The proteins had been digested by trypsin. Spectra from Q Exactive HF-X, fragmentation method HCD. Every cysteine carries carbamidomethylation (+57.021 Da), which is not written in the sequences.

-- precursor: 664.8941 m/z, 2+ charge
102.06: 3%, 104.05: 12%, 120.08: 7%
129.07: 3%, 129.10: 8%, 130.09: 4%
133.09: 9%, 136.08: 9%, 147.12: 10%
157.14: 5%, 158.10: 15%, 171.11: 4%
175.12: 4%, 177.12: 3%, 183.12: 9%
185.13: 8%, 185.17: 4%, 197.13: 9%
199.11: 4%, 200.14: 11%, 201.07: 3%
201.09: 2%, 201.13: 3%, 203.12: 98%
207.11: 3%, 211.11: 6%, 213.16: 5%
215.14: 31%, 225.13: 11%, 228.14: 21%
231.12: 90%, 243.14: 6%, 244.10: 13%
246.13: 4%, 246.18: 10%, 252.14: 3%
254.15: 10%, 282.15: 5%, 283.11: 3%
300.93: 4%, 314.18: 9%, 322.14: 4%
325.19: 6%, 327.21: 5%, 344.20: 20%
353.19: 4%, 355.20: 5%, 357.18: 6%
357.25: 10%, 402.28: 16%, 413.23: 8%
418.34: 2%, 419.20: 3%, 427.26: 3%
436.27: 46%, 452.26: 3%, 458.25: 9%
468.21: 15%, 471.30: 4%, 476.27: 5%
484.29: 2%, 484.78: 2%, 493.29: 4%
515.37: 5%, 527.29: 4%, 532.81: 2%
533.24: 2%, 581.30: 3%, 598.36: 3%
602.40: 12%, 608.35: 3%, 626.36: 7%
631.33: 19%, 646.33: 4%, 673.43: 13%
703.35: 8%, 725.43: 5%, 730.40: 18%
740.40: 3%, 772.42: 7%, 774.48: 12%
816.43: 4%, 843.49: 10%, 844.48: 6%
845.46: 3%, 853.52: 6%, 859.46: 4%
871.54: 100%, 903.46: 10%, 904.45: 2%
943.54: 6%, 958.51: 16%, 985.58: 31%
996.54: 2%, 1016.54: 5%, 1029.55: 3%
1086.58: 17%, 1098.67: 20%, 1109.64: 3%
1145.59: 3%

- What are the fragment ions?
  y1 +K	147.12
y2 +V	246.18
y4 +GV	402.28
y5 +I	515.37
y6 +S	602.40
y7 +A	673.43
y8 +T	774.48
y9 +P	871.54
y9++	436.27
y10 +N	985.58
y10++	493.29
y11 +L	1098.67
b2 +MV	231.12
b3 +L	344.20
b4 +N	458.25
y1-H2O	129.10
y1-NH3	130.09
y9-H2O	853.52
y9-H2O++	427.26
y10-H2O++	484.29
y10-NH3++	484.78
a2	203.12
internal IG	171.11
internal SI-H2O	183.12
internal VL-CO	185.17
internal PT	199.11
internal LN-CO	200.14
internal SI	201.13
internal VL	213.16
internal LN	228.14
internal LNP	325.19
internal VLN	327.21
internal PTAS	357.18
internal PTASIG	527.29
Imm-M	104.05

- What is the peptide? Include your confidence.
  MVLNPTASIGVVK (99%)
Looks chimeric with: ELGADLVCNPLK, 2+, precursor 664.86. Ions: b2 243.14, y3 357.25, y4 471.30, y5 631.33, y6 730.40, y7 843.49, y8 958.51, y9 1029.55, y10 1086.58